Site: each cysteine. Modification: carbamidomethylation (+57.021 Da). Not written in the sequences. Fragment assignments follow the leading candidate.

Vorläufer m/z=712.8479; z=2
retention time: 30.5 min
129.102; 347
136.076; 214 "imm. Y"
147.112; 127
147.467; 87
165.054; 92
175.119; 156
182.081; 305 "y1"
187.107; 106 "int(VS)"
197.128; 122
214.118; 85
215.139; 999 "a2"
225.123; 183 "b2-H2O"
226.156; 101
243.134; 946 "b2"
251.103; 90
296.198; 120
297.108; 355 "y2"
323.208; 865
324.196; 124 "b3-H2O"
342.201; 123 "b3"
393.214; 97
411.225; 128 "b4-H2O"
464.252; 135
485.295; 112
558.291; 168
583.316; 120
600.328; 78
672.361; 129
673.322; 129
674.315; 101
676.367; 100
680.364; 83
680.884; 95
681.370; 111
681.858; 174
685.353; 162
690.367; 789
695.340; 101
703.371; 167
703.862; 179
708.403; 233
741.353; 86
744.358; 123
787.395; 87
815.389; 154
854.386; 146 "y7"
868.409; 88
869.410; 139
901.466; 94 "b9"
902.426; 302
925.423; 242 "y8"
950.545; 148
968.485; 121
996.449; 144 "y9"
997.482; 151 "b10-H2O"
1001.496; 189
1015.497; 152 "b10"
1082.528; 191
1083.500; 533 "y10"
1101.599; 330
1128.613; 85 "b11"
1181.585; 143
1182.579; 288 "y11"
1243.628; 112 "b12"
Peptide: ELVSAAKSDNLDY (prob. 0.99)
Modified residues: none
Theoretical neutral mass: 1423.6831 Da
Precursor error: -1.3 ppm
Matched intensity: 42%
Backbone bonds with an ion: 9 of 12
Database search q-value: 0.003
Observed mass: 1423.681 Da
Termini: one end was not made by the enzyme
Residues the ladder does not order: E1-L2, K7-D9

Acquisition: Sample conditions: run type: standard; material: synthetic tryptic peptide pool. The measurements used Orbitrap Fusion ETD as the mass spectrometer and HCD for fragmentation. Origin: chemical peptide synthesis.